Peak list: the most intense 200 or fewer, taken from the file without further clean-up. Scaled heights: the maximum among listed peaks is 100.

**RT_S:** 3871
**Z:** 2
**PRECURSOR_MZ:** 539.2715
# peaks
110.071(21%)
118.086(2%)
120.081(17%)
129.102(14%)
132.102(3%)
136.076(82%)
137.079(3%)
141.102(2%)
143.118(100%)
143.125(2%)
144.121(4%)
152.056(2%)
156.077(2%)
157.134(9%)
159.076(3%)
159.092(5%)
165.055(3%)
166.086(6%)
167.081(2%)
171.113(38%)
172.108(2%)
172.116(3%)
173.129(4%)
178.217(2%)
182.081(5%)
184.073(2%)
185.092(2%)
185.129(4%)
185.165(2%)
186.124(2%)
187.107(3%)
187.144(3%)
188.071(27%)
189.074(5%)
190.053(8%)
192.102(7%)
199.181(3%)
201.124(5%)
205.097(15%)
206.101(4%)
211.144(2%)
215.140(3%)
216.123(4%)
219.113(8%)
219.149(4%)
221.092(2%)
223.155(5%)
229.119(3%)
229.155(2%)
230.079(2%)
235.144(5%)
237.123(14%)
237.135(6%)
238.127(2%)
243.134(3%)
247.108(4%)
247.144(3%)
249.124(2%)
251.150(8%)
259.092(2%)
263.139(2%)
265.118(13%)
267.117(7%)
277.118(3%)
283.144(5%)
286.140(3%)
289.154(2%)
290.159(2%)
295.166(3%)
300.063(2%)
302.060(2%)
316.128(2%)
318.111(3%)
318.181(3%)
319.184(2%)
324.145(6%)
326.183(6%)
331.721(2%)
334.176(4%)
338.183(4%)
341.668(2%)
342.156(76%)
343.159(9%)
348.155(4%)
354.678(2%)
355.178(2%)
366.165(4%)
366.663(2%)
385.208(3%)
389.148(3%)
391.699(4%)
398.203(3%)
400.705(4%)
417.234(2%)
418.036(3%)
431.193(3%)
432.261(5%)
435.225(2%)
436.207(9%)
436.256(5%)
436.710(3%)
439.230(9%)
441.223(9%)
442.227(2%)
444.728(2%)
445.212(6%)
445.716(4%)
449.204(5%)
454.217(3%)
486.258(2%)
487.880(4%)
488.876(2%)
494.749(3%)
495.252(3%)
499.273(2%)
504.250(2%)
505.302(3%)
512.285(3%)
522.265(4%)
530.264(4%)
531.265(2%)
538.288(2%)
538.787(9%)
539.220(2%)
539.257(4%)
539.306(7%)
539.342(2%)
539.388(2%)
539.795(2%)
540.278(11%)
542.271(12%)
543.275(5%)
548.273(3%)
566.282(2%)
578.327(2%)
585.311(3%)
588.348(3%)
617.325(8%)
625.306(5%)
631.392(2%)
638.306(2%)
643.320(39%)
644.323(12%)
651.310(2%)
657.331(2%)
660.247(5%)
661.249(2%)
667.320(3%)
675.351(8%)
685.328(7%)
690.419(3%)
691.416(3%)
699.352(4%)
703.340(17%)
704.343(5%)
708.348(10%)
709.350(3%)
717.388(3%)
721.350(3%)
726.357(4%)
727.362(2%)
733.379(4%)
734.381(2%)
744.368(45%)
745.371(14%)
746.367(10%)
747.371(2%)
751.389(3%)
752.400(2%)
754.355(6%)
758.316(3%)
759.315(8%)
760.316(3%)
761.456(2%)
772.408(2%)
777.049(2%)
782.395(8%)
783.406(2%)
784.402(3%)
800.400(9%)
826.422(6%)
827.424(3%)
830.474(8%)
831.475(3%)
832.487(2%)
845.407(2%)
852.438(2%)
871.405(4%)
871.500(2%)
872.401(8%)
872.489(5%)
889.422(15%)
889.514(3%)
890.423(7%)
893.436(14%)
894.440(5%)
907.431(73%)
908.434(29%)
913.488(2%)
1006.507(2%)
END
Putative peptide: AVYTTTVHW (99%)
PTMs: none
Elemental formula: C51H72N12O14
Monoisotopic mass: 1076.5291 Da
Intensity explained: 55%
Bonds covered: 8 of 8
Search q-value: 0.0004
Organism: Homo sapiens
Precursor neutral mass: 1076.528 Da
Stretches of unproven order: none
Assignments:
a2: 143.118
Y immonium: 136.076
y2: 342.156
y7: 907.431
y6: 744.368
y5: 643.320
b2: 171.113
y7 13C: 908.434
H immonium: 110.071
y7-H2O: 889.422
y1: 205.097
int YT-CO: 237.123
y6 13C: 745.371
int YT: 265.118
y5 13C: 644.323
y4: 542.271
y2 13C: 343.159
int TTVH: 439.230
y3: 441.223
y7-H2O 13C: 890.423
y7-H2O++: 445.212
y2-H2O: 324.145
int VH: 237.135
W immonium: 159.092
int TV: 201.124
y5-H2O: 625.306
int VY-CO: 235.144
y4 13C: 543.275
y6-H2O: 726.357
b3: 334.176
int TV-CO: 173.129
y1 13C: 206.101
int YT-H2O: 247.108
a2 13C: 144.121
y7-H2O++ 13C: 445.716
int YTT: 366.165
int YTT-H2O: 348.155
p-H2O++: 530.264
int TVH: 338.183
Y immonium 13C: 137.079
y8-H2O++ 13C: 495.252
y8-H2O++: 494.749
b2 13C: 172.116
y7++: 454.217
y3 13C: 442.227
b4: 435.225
y8: 1006.507
int YT-CO 13C: 238.127
int VY: 263.139
y6-H2O 13C: 727.362

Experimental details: The origin of the sample is Homo sapiens. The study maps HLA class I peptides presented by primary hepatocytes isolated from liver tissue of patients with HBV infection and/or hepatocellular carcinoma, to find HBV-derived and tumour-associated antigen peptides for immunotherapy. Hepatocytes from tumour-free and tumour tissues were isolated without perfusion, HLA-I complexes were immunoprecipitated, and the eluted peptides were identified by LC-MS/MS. Recorded for this sample: extract: HLA-I bound peptides (immunoprecipitation). Take into account that no protease digestion was applied to these peptides. Setup: Orbitrap Fusion Lumos, HCD.